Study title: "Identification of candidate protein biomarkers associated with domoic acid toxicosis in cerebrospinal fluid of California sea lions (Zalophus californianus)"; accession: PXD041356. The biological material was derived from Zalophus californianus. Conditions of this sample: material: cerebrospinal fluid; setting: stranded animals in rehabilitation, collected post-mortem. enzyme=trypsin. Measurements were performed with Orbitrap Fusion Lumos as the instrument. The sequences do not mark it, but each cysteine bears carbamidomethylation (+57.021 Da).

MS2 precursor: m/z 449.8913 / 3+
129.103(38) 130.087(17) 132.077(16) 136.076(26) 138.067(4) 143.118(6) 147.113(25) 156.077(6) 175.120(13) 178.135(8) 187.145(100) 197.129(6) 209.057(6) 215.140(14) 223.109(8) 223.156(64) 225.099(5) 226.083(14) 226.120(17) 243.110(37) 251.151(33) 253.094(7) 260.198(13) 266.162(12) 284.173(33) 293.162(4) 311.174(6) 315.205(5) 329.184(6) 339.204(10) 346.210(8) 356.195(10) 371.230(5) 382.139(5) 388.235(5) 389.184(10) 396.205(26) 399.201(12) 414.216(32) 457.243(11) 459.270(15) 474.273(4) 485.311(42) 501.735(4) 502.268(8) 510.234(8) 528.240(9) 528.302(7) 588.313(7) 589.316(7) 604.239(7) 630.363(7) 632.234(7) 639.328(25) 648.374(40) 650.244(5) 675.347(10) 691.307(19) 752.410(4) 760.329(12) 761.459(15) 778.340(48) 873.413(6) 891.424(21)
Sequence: TLNQISYEDHK (0.99)
Modifications: none
Monoisotopic mass: 1346.6466 Da
Explained intensity: 44%
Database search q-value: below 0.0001
From protein: Complement factor B (CFB, A0A6J2DV32)
Location: 338-348
Protein's organism: Zalophus californianus
Order not shown by the fragments: T1-L2
Fragment ions: {"a2": 187.145, "y6": 778.340, "y1-H2O": 129.103, "y2": 284.173, "immonium Y": 136.076, "y1": 147.113, "y7": 891.424, "y5": 691.307, "y1-NH3": 130.087, "b2": 215.140, "y6-H2O": 760.329, "y2-H2O": 266.162, "y3": 399.201, "b4": 457.243, "int. LNQ": 356.195, "y4": 528.240, "y4-H2O": 510.234, "b3": 329.184, "b2-H2O": 197.129, "b3-H2O": 311.174, "y7-H2O": 873.413, "int. EDH": 382.139, "y8-NH3^2": 501.735}